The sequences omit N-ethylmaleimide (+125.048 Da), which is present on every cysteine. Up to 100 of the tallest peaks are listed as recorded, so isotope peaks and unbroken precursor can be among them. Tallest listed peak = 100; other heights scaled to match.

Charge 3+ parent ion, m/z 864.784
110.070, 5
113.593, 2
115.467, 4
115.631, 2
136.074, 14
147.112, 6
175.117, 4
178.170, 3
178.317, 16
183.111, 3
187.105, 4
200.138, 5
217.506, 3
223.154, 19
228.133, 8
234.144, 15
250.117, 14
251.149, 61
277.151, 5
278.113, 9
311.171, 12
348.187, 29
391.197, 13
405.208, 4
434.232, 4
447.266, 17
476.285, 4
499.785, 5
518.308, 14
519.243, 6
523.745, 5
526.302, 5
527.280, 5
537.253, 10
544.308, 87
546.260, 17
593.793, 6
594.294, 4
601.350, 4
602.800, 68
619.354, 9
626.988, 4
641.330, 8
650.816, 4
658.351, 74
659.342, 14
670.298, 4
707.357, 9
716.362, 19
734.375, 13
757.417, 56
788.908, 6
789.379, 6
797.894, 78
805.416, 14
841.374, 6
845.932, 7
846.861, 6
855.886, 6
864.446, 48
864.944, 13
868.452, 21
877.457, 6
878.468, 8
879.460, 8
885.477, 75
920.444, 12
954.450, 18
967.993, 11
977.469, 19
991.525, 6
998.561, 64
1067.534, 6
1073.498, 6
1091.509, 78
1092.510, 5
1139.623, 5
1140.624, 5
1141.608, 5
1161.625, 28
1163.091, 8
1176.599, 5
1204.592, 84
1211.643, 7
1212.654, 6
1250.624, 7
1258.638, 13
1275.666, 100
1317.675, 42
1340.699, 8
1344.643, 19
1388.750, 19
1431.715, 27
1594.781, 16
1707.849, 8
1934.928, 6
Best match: HLPVATDADGNLINYLQVNPVNSK
Confidence: very strong
Lower-ranked matches: n/a
PTMs: none
Monoisotopic mass: 2591.3344 Da
Share of listed intensity explained: 82%
Backbone bonds with an ion: 20 of 23
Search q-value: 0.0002
Observed mass: 2591.330 Da
Peaks accounted for: imm H (110.070) | imm Y (136.074) | y1 (147.112) | NL-CO internal (200.138) | a2 (223.154) | NL internal (228.133) | y2 (234.144) | NY-CO internal (250.117) | b2 (251.149) | NY internal (278.113) | VNP internal (311.171) | y3 (348.187) | INY internal (391.197) | y8-H2O++ (434.232) | b4 (447.266) | y9++ (499.785) | b5 (518.308) | y5-H2O (526.302) | y5-NH3 (527.280) | b11-H2O++ (537.253) | y5 (544.308) | b11++ (546.260) | b12-H2O++ (593.793) | b12-H2O++ M+1 (594.294) | b6-H2O (601.350) | b12++ (602.800) | b6 (619.354) | y6 (658.351) | b13++ (659.342) | b14-H2O++ (707.357) | b14++ (716.362) | b7 (734.375) | y7 (757.417) | b15-NH3++ (789.379) | b15++ (797.894) | b8 (805.416) | y8-NH3 (868.452) | y8 (885.477) | b9 (920.444) | b18++ (967.993) | b10 (977.469) | y9 (998.561) | b11-H2O (1073.498) | b11 (1091.509) | b11 M+1 (1092.510) | y10 (1161.625) | y22-NH3++ (1163.091) | a12 (1176.599) | b12 (1204.592) | y11-NH3 (1258.638) | y11 (1275.666) | b13 (1317.675) | y12 (1388.750) | b14 (1431.715) | b15 (1594.781)

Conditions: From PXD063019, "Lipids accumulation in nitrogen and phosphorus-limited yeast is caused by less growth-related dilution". Species in the dataset: Yarrowia lipolytica and Rhodotorula toruloides. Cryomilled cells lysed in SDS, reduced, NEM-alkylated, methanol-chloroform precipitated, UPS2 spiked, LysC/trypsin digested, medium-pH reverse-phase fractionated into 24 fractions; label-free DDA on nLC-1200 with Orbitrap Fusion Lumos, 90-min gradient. Digestion protease: trypsin. Fragmentation used: HCD.